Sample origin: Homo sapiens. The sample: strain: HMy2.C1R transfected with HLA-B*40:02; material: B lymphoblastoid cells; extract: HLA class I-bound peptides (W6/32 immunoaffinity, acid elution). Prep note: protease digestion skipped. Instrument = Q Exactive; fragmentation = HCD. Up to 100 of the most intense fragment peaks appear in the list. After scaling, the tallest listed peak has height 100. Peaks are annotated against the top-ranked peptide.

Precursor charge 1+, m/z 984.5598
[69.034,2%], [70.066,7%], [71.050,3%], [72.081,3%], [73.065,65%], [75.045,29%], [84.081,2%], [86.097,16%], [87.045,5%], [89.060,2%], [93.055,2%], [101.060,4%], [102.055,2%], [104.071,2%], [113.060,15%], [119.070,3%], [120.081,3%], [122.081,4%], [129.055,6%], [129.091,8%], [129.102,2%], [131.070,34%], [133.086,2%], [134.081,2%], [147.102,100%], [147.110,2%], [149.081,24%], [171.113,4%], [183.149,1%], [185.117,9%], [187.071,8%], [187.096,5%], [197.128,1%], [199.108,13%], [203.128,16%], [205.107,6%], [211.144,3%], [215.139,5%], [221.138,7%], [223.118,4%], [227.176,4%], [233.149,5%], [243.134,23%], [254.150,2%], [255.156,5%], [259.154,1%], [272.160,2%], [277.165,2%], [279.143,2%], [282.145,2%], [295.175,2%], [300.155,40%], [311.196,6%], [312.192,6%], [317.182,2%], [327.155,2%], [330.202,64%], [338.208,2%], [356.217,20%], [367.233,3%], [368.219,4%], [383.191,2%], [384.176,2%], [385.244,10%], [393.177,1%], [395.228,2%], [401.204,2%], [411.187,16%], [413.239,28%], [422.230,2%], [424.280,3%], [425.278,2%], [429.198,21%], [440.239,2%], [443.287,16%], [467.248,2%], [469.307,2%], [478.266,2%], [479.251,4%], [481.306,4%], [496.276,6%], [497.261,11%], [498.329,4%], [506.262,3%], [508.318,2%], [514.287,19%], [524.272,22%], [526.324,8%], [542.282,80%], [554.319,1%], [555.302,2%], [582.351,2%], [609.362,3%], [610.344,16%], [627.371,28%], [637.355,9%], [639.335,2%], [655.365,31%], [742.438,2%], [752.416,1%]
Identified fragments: {"y2+": 233.149, "y3+": 330.202, "y4+": 443.287, "y7+": 742.438, "b2+": 243.134, "b3+": 356.217, "b4+": 413.239, "b5+": 542.282, "b6+": 655.365, "b7+": 752.416, "y3-H2O+": 312.192, "y4-H2O+": 425.278, "y5-H2O+": 554.319, "b4-H2O+": 395.228, "b5-H2O+": 524.272, "b6-H2O+": 637.355, "a2+": 215.139, "a4+": 385.244, "a5+": 514.287, "a6+": 627.371, "int. ELG-H2O": 282.145, "int. ELG": 300.155, "int. ELGE": 429.198, "immonium P": 70.066, "immonium L/I": 86.097, "immonium E": 102.055}
First choice: LELGEIPTL
Estimated confidence: 99%
PTMs: none
Formula: C45H77N9O15
Matched intensity: 46%
Bonds covered: 6 of 8
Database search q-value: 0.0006
Source protein: S-phase kinase-associated protein 2 (SKP2, Q13309)
Residues whose order the peaks leave open: L1-E2, T8-L9